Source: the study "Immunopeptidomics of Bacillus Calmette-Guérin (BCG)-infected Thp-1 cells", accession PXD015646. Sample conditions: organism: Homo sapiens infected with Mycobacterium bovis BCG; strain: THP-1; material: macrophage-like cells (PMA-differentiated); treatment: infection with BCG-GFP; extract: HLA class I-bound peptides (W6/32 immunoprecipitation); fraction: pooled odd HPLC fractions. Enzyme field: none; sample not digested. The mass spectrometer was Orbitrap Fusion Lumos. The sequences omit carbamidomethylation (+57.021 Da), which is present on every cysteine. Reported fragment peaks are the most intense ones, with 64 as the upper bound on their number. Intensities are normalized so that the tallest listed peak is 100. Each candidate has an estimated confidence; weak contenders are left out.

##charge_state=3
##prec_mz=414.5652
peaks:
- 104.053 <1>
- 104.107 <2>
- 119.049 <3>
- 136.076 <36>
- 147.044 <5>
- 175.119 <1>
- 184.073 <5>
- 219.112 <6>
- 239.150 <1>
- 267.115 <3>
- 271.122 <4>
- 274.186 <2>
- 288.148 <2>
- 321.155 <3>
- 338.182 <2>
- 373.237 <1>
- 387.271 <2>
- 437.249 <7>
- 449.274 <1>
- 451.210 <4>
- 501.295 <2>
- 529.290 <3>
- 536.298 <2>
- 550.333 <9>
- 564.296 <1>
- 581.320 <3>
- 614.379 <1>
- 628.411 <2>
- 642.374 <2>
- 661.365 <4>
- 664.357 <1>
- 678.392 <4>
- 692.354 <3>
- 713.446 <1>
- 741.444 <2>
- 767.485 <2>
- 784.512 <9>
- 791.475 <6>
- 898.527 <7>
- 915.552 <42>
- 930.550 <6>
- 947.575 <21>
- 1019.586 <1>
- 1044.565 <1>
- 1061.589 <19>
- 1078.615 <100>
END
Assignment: YMRLQLVRY
Est. probability: 0.99
Modifications: none | Calculated mass: 1240.6750 Da | Mass error: -1.0 ppm | Share of listed intensity explained: 68% | From protein: Histone H4 transcription factor (HINFP, Q9BQA5) | Observed mass: 1240.674 Da | Residues the ladder does not order: R8-Y9
Ion assignments:
* 104.053 = immonium M
* 136.076 = immonium Y
* 267.115 = a2
* 288.148 = MR internal
* 321.155 = y2-NH3
* 338.182 = y2
* 437.249 = y3
* 451.210 = b3
* 529.290 = MRLQ internal
* 536.298 = a4
* 550.333 = y4
* 564.296 = b4
* 661.365 = y5-NH3
* 664.357 = a5
* 678.392 = y5
* 692.354 = b5
* 791.475 = y6
* 930.550 = y7-NH3
* 947.575 = y7
* 1061.589 = y8-NH3
* 1078.615 = y8